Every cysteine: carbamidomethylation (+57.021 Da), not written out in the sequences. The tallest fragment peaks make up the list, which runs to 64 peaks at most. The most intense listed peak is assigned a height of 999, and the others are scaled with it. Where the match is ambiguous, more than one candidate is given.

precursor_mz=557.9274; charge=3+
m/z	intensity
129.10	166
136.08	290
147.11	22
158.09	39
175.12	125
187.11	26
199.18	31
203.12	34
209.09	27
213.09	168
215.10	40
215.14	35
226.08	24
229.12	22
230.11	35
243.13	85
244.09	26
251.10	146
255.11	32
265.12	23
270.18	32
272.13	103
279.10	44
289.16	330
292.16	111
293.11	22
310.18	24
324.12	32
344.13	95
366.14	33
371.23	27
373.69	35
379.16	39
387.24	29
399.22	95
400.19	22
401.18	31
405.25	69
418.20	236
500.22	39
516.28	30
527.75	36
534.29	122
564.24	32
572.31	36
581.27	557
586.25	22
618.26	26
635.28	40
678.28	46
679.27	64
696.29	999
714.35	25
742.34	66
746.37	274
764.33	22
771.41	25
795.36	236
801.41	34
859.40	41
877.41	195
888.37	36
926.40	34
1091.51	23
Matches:
1. YKIEPDMVDYENR - very likely, 95%
PTMs: none
Error: -0.4 ppm
Intensity explained: 82%
Bond coverage: 10 of 12
Source protein: Conserved carboxylase region (Cthe_0701, A3DDA7)
Taxon: Acetivibrio thermocellus
Identified fragments:
175.12: y1
289.16: y2
418.20: y3
581.27: y4
696.29: y5
795.36: y6
926.40: y7
292.16: b2
405.25: b3
534.29: b4
746.37: b6
373.69: b6²⁺
877.41: b7
1091.51: b9
158.09: y1-NH3
272.13: y2-NH3
400.19: y3-H2O
401.18: y3-NH3
564.24: y4-NH3
678.28: y5-H2O
679.27: y5-NH3
387.24: b3-H2O
516.28: b4-H2O
859.40: b7-H2O
187.11: internal VD-CO
213.09: internal PD
215.10: internal VD
215.14: internal IE-CO
226.08: internal EN-H2O
243.13: internal IE
244.09: internal EN
251.10: internal DY-CO
265.12: internal YE-CO
279.10: internal DY
293.11: internal YE
344.13: internal PDM
371.23: internal KIE
136.08: Y immonium

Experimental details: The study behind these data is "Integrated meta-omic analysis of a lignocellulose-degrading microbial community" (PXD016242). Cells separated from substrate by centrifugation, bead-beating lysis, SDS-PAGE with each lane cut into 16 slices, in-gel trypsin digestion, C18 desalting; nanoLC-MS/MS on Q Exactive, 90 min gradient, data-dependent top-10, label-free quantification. Sample details: organism: SEM1b microbial consortium (Ruminiclostridium thermocellum, Coprothermobacter proteolyticus, Methanothermobacter thermautotrophicus and others); material: cells from culture; medium: spruce cellulose medium; time: 18 h. The peptides result from digestion with trypsin. The fragmentation method was HCD, and the measurements were made on Q Exactive.